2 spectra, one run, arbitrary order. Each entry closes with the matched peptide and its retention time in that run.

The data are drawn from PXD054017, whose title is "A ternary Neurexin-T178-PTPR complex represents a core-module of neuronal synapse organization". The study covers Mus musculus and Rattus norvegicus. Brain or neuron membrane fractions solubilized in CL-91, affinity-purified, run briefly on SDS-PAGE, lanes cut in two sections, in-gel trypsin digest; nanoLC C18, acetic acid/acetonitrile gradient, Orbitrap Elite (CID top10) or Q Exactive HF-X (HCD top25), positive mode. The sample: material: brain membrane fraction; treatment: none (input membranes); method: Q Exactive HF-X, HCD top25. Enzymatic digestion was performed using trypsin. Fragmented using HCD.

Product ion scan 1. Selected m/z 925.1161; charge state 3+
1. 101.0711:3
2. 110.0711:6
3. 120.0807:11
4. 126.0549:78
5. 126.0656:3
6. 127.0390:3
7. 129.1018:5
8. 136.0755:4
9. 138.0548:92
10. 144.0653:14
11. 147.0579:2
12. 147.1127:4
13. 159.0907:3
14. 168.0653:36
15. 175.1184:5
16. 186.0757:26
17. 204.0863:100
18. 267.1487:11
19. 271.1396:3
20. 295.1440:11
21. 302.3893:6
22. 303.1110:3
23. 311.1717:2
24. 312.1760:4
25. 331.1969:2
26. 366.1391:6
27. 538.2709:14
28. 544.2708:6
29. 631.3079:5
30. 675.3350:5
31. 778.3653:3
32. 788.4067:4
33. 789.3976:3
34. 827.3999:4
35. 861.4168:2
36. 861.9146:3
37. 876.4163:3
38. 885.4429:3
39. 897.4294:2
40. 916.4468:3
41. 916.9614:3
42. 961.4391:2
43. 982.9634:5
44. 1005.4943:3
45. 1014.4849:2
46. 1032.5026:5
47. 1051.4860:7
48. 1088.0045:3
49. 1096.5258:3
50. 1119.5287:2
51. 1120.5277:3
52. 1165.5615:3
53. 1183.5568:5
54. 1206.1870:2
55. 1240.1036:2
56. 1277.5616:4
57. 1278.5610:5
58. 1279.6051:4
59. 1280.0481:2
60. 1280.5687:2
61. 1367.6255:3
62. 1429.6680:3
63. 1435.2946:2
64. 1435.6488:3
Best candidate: FFLC[Propionamide]QVAGDAKDKDISWFSPNGEK
Estimated probability: 90%
Ion assignments:
267.15,a2
295.14,b2
120.08,imm(F)
1051.49,y9
544.27,y5
1183.56,y21++
129.10,y1-H2O
982.96,y18++
631.31,y6
675.34,b12-NH3++
1032.50,y19++
1279.61,y11
147.11,y1
861.91,b15++
1088.00,y20-NH3++
159.09,imm(W)
778.37,y7
101.07,imm(Q)
1096.53,y20++
1240.10,y22++
861.42,y15++
Eluted at 115.6 min

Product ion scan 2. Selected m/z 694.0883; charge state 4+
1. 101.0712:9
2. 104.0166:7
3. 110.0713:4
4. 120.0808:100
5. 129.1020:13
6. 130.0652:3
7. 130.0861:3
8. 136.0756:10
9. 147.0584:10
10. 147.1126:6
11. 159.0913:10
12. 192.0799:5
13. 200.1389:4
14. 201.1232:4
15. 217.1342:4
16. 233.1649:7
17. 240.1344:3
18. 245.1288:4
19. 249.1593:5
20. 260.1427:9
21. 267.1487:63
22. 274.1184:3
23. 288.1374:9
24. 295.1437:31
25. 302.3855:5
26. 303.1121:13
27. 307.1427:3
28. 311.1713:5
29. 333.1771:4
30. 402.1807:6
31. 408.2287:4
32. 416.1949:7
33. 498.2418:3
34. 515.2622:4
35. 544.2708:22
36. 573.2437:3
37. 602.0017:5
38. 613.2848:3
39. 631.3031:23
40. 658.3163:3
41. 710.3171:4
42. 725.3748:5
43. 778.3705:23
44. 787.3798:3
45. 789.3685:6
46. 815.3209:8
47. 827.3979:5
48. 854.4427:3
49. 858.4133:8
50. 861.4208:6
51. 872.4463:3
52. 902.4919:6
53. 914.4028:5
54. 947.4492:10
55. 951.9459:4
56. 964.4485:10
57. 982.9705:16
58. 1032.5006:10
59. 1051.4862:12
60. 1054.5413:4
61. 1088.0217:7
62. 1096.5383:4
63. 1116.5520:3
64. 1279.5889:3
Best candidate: FFLC[Propionamide]QVAGDAKDKDISWFSPNGEK
Estimated probability: 90%
Ion assignments:
120.08,imm(F)
267.15,a2
295.14,b2
778.37,y7
631.30,y6
544.27,y5
982.97,y18++
129.10,y1-H2O
303.11,int. C[Propionamide]Q
1051.49,y9
964.45,y8
1032.50,y19++
159.09,imm(W)
947.45,y17++
288.14,int. LC[Propionamide]
260.14,int. LC[Propionamide]-CO
101.07,imm(Q)
1088.02,y20-NH3++
416.19,int. LC[Propionamide]Q
402.18,int. C[Propionamide]QV
147.11,y1
789.37,y21+++
861.42,y15++
200.14,int. AK
408.23,b3
515.26,int. LC[Propionamide]QV
333.18,y3
1096.54,y20++
201.12,int. IS
613.28,y6-H2O
130.09,y1-NH3
274.12,int. SW
130.07,y2-NH3++
1279.59,y11
Eluted at 115.4 min